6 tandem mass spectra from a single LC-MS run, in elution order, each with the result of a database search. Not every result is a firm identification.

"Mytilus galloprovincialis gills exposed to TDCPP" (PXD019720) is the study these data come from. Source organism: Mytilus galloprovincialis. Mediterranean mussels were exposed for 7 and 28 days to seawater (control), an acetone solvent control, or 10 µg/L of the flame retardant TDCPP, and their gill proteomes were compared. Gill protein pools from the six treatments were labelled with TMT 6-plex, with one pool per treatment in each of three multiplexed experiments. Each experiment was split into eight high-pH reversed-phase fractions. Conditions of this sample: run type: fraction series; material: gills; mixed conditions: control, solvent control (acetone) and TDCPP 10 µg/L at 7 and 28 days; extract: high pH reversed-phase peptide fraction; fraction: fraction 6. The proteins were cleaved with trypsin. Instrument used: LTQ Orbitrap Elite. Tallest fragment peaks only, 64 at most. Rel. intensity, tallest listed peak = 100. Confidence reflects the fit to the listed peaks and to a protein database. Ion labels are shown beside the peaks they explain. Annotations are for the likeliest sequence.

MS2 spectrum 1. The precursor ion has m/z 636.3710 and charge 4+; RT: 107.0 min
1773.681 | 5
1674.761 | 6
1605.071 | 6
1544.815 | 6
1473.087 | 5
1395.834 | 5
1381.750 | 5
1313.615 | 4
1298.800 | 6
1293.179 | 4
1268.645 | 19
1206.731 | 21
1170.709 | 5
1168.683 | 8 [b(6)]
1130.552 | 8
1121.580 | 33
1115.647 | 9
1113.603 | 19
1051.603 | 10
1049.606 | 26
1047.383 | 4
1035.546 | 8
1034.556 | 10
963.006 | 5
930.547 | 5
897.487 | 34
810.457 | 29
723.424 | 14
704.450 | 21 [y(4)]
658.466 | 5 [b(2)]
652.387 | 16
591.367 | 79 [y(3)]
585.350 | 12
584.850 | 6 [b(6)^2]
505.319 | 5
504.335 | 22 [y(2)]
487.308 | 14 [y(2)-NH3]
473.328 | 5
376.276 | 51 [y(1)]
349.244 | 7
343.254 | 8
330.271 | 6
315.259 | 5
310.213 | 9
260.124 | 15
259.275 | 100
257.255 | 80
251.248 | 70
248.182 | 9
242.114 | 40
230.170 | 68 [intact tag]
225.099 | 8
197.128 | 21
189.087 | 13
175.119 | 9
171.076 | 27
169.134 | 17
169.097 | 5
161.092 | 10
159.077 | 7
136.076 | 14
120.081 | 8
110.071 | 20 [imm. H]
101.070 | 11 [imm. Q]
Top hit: (tmt)-K(tmt)AHIMEIQVN(deam)GGTISQK(tmt) 75%
Measured neutral mass: 2541.455 Da

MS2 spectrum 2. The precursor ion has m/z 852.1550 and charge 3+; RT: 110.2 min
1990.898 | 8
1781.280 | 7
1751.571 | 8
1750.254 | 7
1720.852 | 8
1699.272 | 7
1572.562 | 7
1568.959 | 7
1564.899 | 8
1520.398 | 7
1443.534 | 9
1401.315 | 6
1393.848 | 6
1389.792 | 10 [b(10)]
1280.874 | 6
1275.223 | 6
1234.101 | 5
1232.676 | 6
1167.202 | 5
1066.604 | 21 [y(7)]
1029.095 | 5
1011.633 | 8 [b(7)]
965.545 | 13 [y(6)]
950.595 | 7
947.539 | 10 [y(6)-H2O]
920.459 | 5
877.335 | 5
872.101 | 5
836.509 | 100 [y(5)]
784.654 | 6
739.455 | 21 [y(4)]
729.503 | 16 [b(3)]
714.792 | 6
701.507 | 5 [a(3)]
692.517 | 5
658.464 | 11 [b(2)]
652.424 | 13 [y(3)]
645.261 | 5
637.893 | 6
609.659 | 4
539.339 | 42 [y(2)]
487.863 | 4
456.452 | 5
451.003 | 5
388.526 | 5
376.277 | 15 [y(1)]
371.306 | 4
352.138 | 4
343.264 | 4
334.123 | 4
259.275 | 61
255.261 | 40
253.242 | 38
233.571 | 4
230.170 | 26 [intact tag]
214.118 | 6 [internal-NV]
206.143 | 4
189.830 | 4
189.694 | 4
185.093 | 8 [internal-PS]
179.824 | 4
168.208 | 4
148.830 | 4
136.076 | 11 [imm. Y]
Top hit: (tmt)-AK(tmt)APGAGTYNVTEPSIYK(tmt) 99%
Bonds covered: 11 of 17
Protein: Outer dense fiber protein 3 (MGAL_10B080979, A0A8B6DGA0)
Residues: 174-191
Measured neutral mass: 2553.443 Da
Stretches of unproven order: A1-K2, P4-G7, T8-N10

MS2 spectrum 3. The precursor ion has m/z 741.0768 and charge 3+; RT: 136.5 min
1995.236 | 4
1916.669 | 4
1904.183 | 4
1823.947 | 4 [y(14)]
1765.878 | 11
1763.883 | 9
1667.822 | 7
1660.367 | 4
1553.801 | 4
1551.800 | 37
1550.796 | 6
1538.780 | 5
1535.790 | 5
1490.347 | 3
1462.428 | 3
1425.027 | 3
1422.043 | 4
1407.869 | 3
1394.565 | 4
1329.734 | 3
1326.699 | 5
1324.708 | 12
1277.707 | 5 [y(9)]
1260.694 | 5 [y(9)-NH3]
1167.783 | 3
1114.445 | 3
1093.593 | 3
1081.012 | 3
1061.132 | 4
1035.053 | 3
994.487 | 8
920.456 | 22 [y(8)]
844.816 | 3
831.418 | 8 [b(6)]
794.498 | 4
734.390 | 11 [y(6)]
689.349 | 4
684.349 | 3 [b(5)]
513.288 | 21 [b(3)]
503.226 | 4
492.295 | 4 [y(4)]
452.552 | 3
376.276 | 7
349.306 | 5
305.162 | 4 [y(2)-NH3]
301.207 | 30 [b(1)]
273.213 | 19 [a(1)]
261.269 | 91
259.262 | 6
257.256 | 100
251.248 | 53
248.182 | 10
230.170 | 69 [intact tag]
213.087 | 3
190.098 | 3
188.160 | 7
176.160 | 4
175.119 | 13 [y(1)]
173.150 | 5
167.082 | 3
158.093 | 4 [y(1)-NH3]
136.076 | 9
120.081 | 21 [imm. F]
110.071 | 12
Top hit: (tmt)-APN(deam)GNFLK(tmt)GEQNGLFR 98%
Bonds covered: 10 of 15
Measured neutral mass: 2220.209 Da
Stretches of unproven order: G4-N5, G9-E10, Q11-N12, G13-F15

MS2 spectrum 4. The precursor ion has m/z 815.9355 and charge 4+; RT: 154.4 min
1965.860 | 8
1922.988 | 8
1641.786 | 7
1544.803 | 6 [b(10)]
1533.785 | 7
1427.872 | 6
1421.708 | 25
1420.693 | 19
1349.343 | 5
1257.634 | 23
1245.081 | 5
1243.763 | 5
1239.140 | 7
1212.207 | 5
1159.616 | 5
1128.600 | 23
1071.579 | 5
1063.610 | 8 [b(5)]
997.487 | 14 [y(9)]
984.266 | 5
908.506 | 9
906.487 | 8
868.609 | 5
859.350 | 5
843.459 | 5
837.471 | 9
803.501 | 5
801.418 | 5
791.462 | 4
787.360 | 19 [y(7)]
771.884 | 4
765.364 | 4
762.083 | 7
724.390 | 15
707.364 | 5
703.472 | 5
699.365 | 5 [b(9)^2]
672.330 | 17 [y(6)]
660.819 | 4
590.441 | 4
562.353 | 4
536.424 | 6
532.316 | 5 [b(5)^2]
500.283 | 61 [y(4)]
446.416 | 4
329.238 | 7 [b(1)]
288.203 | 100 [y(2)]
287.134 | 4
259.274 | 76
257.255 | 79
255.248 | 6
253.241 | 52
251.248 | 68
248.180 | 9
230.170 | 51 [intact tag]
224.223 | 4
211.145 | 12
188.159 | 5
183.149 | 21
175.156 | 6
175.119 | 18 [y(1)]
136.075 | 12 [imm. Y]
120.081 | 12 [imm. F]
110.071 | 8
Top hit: (tmt)-VFK(tmt)DDGGYGFQFSK(tmt)PIN(deam)GDPDIR 80%
Measured neutral mass: 3259.713 Da

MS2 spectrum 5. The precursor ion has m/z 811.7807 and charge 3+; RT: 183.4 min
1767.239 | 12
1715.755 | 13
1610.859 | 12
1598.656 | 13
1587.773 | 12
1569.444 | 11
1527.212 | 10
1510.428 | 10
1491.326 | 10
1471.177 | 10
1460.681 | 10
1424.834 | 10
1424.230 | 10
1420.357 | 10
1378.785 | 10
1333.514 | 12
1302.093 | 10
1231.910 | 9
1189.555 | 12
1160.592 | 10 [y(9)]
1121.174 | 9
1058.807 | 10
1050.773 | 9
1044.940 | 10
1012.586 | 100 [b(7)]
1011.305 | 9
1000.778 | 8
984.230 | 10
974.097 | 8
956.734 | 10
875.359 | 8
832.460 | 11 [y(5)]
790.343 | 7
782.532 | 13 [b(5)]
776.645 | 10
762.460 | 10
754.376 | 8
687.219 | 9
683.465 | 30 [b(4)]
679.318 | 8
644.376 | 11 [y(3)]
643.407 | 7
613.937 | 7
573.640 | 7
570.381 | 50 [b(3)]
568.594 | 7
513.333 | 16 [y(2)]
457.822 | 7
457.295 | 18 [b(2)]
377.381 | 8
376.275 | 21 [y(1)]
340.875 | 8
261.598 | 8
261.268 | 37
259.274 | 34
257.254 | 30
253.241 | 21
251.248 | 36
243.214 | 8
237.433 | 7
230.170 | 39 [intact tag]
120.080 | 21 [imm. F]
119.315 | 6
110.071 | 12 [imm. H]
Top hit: (tmt)-QVIIVDDIFGEAATSMHK(tmt) via the M+1 peak 99%
Bonds covered: 10 of 17
Protein: Novel STAND NTPase 3 domain-containing protein (MGAL_10B011578, A0A8B6DXU5)
Residues: 237-254
Measured neutral mass: 2432.320 Da (M+1 peak)
Stretches of unproven order: Q1-V2, I8-F9, G10-A13, T14-S15

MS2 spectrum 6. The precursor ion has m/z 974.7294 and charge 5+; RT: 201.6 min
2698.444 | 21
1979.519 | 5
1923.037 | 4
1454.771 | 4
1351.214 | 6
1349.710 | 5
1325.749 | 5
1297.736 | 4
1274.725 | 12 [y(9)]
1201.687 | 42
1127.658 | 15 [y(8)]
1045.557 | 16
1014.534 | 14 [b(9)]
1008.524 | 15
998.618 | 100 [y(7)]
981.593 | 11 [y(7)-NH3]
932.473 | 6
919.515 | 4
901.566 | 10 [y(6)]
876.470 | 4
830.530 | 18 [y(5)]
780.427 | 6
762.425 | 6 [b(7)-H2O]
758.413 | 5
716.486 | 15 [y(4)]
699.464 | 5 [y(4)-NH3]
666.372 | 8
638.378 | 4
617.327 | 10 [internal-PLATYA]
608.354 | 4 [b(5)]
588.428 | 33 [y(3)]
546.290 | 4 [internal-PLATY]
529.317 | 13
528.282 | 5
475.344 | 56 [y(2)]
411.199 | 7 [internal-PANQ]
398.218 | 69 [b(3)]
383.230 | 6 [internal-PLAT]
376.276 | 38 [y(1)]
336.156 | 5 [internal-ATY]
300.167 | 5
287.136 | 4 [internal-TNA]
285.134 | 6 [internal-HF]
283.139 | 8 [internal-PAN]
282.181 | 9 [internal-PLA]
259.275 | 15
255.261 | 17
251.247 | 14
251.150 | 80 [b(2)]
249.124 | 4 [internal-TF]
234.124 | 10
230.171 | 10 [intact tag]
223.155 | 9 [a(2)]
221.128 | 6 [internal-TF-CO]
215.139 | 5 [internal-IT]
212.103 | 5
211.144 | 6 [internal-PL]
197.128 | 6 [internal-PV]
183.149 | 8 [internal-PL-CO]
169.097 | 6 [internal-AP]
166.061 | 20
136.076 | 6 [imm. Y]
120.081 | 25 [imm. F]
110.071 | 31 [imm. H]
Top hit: IHFPLATYAPVISAEK(tmt)AYHEQLSVAEITNATFEPANQLVK(tmt) 90%
Bonds covered: 13 of 39
Protein: Uncharacterized protein (MGAL_10B059494, A0A8B6EB88)
Residues: 222-261
Measured neutral mass: 4868.611 Da
Stretches of unproven order: I1-H2, P4-L5, A6-A9, P10-T31